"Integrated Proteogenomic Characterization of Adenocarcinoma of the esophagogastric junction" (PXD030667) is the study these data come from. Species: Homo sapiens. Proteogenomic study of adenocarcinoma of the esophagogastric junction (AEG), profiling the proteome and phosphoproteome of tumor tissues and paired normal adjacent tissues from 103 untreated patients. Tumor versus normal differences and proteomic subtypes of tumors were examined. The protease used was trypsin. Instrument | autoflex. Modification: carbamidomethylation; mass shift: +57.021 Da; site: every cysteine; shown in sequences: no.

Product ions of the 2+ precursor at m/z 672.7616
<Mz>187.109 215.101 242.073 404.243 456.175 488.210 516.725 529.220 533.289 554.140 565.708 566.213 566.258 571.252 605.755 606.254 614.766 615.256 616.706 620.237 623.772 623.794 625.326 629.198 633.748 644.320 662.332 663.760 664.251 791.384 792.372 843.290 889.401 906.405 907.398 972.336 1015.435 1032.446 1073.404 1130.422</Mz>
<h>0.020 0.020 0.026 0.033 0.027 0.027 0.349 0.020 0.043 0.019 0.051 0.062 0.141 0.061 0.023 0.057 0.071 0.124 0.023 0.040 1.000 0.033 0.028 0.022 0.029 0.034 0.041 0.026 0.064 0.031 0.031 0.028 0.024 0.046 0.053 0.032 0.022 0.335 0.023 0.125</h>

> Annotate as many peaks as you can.
y3 404.243, y4 533.289, y5 662.332, y6 791.384, y7 906.405, y8 1073.404, y9 1130.422, y9 2+ 565.708, y10 2+ 615.256, b2 215.101, b5 554.140, y5-H2O 644.320, y8-H3PO4 2+ 488.210, y9-H3PO4 1032.446, y9-H3PO4 2+ 516.725, y10-H3PO4 2+ 566.258, y10-H2O 2+ 606.254, b5-H3PO4 456.175, b8-H3PO4 843.290, b9-H3PO4 972.336, a2 187.109, p-H3PO4 2+ 623.772, p-H2O 2+ 663.760, p-NH3 2+ 664.251, y9 2+ isotope 566.213

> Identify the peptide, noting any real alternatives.
DVGS(+79.97)DEEEEKK - 0.99

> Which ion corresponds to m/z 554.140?
m/z 554.140 is identified as b5, representing the first 5 residues (DVGSD), charge 1+.

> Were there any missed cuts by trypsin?
1, C-terminal to K10.

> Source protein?
Heat shock protein HSP 90-alpha A2 (HSP90AA2P, Q14568), residues 260 to 270; it is shared, with other genes numbering 2.